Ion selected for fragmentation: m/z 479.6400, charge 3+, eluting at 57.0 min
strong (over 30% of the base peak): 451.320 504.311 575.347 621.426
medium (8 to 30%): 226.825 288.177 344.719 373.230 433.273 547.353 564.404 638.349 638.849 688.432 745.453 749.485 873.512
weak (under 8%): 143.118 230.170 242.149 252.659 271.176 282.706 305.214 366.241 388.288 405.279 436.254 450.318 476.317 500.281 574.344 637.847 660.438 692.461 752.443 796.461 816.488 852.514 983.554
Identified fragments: 242.15 -> int(ALG); 282.71 -> y2++; 305.21 -> intact tag; 405.28 -> a1; 433.27 -> b1; 451.32 -> y1; 476.32 -> a2; 504.31 -> b2; 547.35 -> a3; 564.40 -> y2; 575.35 -> b3; 621.43 -> y3; 660.44 -> a4; 688.43 -> b4; 692.46 -> y4; 745.45 -> b5; 749.49 -> y5; 816.49 -> b6; 873.51 -> b7
Top hit: [+304.2071]-QAALGAGLK[+304.2071] (99%)
Modifications: a TMTpro tag on the N-terminus and a TMTpro tag on K9
Molecular formula: C52[13C]14H115N13[15N]4O17
Precursor error: -1.8 ppm
Cleavages seen: 8 of 8
Organism: Bdellovibrio bacteriovorus

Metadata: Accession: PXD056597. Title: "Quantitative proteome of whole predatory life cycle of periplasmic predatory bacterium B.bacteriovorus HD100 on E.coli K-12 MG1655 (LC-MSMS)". Sampled organism(s): Bdellovibrio bacteriovorus HD100. The sample: strain: HD100 and K-12 MG1655; material: cell pellet; genotype: wild type; medium: Ca/HEPES buffer. Peptides were produced with trypsin as the protease. Instrument = Orbitrap Fusion Lumos.